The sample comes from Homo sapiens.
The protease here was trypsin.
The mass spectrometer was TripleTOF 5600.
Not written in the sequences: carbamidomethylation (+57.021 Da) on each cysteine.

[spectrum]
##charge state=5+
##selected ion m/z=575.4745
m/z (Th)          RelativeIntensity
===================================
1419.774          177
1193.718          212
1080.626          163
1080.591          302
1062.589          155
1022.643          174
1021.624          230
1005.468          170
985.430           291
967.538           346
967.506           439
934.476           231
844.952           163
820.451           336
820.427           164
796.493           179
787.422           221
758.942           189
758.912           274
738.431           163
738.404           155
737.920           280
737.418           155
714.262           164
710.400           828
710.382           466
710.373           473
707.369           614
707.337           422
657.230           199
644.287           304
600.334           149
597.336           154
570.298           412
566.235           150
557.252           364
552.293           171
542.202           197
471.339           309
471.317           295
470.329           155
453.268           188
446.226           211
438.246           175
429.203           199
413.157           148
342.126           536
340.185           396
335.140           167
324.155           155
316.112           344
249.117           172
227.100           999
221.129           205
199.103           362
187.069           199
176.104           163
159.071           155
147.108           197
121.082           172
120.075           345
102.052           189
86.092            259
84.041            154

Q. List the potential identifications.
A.
- IGEEQSPEDAEDGPPELLFIHGGHTAK | 0.99

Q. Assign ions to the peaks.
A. 316.112 int. GEE, 324.155 int. PPE, 340.185 int. PEL, 342.126 int. PED, 429.203 b4, 438.246 y4-H2O, 453.268 int. PELL, 552.293 y6-H2O, 557.252 b5, 570.298 y6, 597.336 y11(2+), 600.334 int. PELLF, 644.287 b6, 657.230 int. PEDAED, 707.369 y7, 710.382 y13(2+), 758.912 y14(2+), 787.422 y15(2+), 820.451 y8, 844.952 y16(2+), 967.506 y9, 985.430 b9, 1062.589 y10-H2O, 1080.591 y10, 1419.774 y13

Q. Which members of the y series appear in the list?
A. y6, y7, y8, y9, y10, y11, y13, y14, y15 and y16.

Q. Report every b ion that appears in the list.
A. b4, b5, b6 and b9.

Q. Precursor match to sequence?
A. With a calculated m/z of 575.4776, the error comes to -5.4 ppm.

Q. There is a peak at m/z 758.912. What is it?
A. For m/z 758.912, the assignment is y14(2+): the last 14 residues (PPELLFIHGGHTAK), charge 2+.